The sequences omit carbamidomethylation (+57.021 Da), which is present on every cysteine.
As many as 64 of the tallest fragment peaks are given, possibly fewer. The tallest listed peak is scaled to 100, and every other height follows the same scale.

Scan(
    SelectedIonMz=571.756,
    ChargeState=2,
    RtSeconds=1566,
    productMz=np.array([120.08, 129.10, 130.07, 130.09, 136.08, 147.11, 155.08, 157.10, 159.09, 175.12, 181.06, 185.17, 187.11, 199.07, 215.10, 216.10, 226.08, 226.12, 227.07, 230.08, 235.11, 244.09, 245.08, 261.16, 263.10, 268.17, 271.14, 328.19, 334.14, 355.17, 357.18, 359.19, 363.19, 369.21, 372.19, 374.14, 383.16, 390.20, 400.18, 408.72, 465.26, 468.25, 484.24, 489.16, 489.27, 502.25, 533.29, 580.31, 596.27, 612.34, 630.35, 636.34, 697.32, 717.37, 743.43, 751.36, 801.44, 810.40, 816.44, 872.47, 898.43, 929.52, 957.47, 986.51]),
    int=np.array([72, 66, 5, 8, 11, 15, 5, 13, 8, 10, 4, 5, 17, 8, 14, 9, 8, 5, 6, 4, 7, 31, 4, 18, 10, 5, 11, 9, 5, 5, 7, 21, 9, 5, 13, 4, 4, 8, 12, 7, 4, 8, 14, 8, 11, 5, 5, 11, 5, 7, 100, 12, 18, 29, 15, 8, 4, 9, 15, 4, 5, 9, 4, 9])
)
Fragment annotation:
ion	m/z
y1	147.11
y2	261.16
y3	390.20
y4	489.27
y5	636.34
y6	751.36
y7	898.43
b2	245.08
y1-H2O	129.10
y1-NH3	130.09
y3-H2O	372.19
b2-H2O	227.07
b3-H2O	374.14
b4-H2O	489.16
immonium F	120.08
Call: EDFDFVENK (99%)
Modifications: none; Intensity explained: 32%; Cleavages seen: 7 of 8; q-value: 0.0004; Neutral mass: 1141.497 Da
Further peaks fit a co-eluting peptide: GVNEIPGLTDK [z=2] - b2 157.10, b3 271.14, y3 363.19, b4 400.18, y5 533.29, y6 630.35, y7 743.43, y8 872.47, y9 986.51

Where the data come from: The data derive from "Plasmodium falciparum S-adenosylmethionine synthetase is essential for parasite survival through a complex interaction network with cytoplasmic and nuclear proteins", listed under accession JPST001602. Conditions of this sample: organism: Plasmodium falciparum; strain: NF54; extract: streptavidin pull-down of biotinylated proteins; method: nanoLC-MS/MS Orbitrap Exploris 480 DDA positive mode. Enzyme used for proteolysis: trypsin. Precursors were fragmented using HCD.